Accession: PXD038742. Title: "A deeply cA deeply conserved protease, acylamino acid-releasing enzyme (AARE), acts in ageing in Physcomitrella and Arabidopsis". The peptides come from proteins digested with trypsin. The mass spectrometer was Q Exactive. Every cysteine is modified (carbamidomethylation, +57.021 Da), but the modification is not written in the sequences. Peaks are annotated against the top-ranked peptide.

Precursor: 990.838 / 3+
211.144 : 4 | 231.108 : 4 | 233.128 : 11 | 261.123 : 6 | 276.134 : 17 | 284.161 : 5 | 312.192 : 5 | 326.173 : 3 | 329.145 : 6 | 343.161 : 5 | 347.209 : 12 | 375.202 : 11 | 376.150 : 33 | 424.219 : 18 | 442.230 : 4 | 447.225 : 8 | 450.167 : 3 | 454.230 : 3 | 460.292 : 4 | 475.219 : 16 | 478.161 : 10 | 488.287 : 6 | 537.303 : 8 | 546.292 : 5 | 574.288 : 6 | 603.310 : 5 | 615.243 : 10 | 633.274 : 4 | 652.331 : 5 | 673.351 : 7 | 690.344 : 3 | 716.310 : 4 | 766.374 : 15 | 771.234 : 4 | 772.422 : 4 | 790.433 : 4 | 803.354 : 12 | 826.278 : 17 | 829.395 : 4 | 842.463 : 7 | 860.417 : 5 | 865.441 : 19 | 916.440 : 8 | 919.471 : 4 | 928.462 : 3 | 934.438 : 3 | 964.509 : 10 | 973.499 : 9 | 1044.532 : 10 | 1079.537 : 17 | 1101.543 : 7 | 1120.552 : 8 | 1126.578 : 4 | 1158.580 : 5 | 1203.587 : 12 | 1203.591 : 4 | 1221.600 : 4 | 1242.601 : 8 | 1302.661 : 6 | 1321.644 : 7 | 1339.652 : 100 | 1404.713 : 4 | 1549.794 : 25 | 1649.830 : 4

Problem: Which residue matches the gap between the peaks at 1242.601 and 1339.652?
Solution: Delta = 97.051; match: proline (P) (residue mass 97.053).

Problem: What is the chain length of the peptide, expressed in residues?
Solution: The peptide has 28 residues.

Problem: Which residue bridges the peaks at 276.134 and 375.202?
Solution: For a gap of 99.068, the match is valine (V), with residue mass 99.068.

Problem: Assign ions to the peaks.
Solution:
m/z 424.219: y4
m/z 537.303: y5
m/z 652.331: y6
m/z 766.374: y7
m/z 865.441: y8
m/z 964.509: y9
m/z 1079.537: y10
m/z 1242.601: y11
m/z 1339.652: y12
m/z 1549.794: y14
m/z 276.134: b3
m/z 375.202: b4
m/z 488.287: b5
m/z 603.310: b6
m/z 690.344: b7
m/z 1120.552: b11
m/z 1221.600: b12
m/z 1321.644: y12-H2O
m/z 860.417: b9-H2O
m/z 973.499: b10-H2O
m/z 1203.591: b12-H2O
m/z 1302.661: b13-H2O
m/z 347.209: a4
m/z 460.292: a5
m/z 211.144: internal-PI
m/z 233.128: internal-PY-CO
m/z 261.123: internal-PY
m/z 312.192: internal-TPI
m/z 329.145: internal-VND
m/z 343.161: internal-NDL
m/z 376.150: internal-PYD
m/z 442.230: internal-VNDL
m/z 475.219: internal-PYDV
m/z 574.288: internal-PYDVV

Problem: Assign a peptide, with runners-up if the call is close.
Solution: AGFVLDSSTLETVTPIPYDVVNDLKGGY
Probability: 99%
Close rivals: none

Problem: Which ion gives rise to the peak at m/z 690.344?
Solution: m/z 690.344 is assigned as b7, that is, the first 7 residues (AGFVLDS), charge 1+.

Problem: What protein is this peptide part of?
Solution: 60S ribosomal protein L21 (LOC112290858, A9SRC4, Physcomitrium patens), residues 137 to 164; number of other genes with the same peptide: 2.

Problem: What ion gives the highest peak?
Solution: m/z 1339.652 is y12: the last 12 residues (PYDVVNDLKGGY), charge 1+.